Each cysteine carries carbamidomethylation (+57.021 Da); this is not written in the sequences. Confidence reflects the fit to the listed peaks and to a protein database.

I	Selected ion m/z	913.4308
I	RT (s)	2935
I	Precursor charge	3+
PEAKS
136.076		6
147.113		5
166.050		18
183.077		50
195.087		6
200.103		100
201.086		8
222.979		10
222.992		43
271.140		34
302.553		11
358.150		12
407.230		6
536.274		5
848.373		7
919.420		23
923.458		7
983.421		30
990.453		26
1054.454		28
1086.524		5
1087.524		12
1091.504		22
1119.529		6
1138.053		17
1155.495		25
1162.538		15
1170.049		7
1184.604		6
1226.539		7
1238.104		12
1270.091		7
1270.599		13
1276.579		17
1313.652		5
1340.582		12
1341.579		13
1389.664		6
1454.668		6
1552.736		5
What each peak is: b_2 200.103, b_2-NH3 183.077, b_3 271.140, y_8 983.421, y_9 1054.454, y_9-CH4SO 990.453, y_10 1155.495, y_8-CH4SO 919.420, y_10-CH4SO 1091.504, y_12-CH4SO 1276.579, y_21-CH4SO++ 1138.053, y_11-CH4SO 1162.538, y_12 M+1 1341.579, y_23++ M+1 1270.599, y_12 1340.582, y_20-CH4SO++ 1087.524, int GHY 358.150, int AE 201.086, y_21++ 1170.049, y_11 1226.539, y_23++ 1270.091, int GH 195.087, y_3 407.230, imm Y 136.076, y_13-CH4SO 1389.664, y_20++ 1119.529, y_1 147.113, y_14-CH4SO 1552.736, y_4 536.274
Hits:
- AQAETGEIKGHYLNATAGTCEEM(+15.99)IK - very strong, 99%
Modifications: oxidation on M23 | Calculated mass: 2737.2687 Da | Matched intensity: 80% | Bond coverage: 12 of 24 | Stretches of unproven order: A1-Q2, G6-L13, G18-E21, M23-I24

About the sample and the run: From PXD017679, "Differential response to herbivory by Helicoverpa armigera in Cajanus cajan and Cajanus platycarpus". Organism(s): Cajanus cajan. Conditions of this sample: material: leaf. Proteins were digested with trypsin. The instrument used was Q Exactive HF.